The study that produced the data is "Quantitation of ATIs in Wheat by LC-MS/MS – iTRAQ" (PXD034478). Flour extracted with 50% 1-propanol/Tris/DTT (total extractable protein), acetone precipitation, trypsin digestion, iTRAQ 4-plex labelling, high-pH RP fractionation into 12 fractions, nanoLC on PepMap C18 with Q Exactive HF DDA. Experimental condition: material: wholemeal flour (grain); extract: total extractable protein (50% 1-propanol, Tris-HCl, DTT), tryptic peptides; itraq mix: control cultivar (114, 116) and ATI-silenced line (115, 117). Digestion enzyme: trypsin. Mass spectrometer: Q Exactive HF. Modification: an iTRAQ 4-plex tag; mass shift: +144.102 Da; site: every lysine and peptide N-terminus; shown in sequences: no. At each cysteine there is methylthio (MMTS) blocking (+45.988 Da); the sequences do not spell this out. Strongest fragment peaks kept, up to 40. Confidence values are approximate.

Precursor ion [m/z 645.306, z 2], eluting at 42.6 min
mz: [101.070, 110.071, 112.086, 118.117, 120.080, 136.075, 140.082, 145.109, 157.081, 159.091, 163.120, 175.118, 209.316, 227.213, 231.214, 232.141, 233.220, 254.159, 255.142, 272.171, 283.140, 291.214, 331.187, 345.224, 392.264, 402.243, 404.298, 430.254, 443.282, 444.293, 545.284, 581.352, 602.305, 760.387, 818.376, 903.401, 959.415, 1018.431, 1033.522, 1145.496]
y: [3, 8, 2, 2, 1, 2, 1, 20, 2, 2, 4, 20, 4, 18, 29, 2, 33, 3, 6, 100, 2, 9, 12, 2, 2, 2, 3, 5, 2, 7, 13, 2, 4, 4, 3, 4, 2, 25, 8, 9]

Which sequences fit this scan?
WVDGWDDPR
Certainty: almost certain, 99%

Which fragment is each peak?
* 272.171 = y2
* 1018.431 = b7
* 145.109 = cleaved tag
* 175.118 = y1
* 545.284 = b3
* 331.187 = b1
* 255.142 = y2-NH3
* 430.254 = b2
* 602.305 = b4
* 903.401 = b6
* 254.159 = y2-H2O
* 959.415 = y8
* 112.086 = R-NH3 immonium
* 159.091 = W immonium

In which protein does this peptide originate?
glutamine--tRNA ligase (TRITD_3Av1G035120, A0A9R0RG65, Triticum turgidum), residues 577 to 585 (other genes whose proteins hold it: 11).

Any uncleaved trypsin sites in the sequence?
None were missed.

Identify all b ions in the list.
b1, b2, b3, b4, b6 and b7.